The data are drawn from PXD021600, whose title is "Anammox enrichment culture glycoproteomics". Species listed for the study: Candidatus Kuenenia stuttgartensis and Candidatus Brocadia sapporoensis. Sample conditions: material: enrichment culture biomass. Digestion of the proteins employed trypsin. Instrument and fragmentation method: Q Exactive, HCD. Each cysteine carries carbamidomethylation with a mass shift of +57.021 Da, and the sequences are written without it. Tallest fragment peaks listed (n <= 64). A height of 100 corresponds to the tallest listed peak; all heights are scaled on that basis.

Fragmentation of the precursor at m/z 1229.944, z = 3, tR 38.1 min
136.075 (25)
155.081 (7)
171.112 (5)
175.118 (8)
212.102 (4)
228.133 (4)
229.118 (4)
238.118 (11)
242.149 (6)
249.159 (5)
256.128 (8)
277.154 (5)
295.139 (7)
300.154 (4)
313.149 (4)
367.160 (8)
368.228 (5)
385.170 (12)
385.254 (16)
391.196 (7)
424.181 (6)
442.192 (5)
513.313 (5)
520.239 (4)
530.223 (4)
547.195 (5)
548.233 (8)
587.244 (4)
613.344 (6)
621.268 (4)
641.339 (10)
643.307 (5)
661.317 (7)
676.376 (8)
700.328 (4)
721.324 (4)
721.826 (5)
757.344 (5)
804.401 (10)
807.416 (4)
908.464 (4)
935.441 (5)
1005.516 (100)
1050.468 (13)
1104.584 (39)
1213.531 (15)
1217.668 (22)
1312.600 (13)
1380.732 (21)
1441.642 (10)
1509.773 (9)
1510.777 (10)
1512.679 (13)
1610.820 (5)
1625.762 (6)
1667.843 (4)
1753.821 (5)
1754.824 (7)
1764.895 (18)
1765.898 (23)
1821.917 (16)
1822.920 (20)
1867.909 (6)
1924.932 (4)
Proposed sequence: YLNIHYMDYVEALGALGPGTEYIVPTMYQPIR
Conf.: high, 99%
Theoretical neutral mass: 3686.8153 Da
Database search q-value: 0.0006
Species: Kuenenia stuttgartiensis
Neutral mass: 3686.810 Da
Fragment annotation: 175.118 -> y1+, 385.254 -> y3+, 513.313 -> y4+, 676.376 -> y5+, 807.416 -> y6+, 908.464 -> y7+, 1005.516 -> y8+, 1104.584 -> y9+, 1217.668 -> y10+, 1380.732 -> y11+, 1509.773 -> y12+, 1610.820 -> y13+, 1667.843 -> y14+, 1764.895 -> y15+, 1821.917 -> y16+, 277.154 -> b2+, 391.196 -> b3+, 641.339 -> b5+, 804.401 -> b6+, 935.441 -> b7+, 1050.468 -> b8+, 1213.531 -> b9+, 1312.600 -> b10+, 1441.642 -> b11+, 721.324 -> b11++, 1512.679 -> b12+, 1625.762 -> b13+, 1753.821 -> b15+, 368.228 -> y3-NH3+, 249.159 -> a2+, 613.344 -> a5+, 155.081 -> int(GP), 171.112 -> int(LG), 212.102 -> int(GPG), 228.133 -> int(LN), 229.118 -> int(VE), 238.118 -> int(PGT-H2O), 242.149 -> int(ALG), 256.128 -> int(PGT), 300.154 -> int(VEA), 313.149 -> int(GPGT), 385.170 -> int(PGTE), 547.195 -> int(HYMD), 548.233 -> int(PGTEY), 621.268 -> int(PTMYQ), 661.317 -> int(PGTEYI), 136.075 -> imm. Y, 721.826 -> b11++ iso1, 1510.777 -> y12+ iso1, 1754.824 -> b15+ iso1, 1765.898 -> y15+ iso1, 1822.920 -> y16+ iso1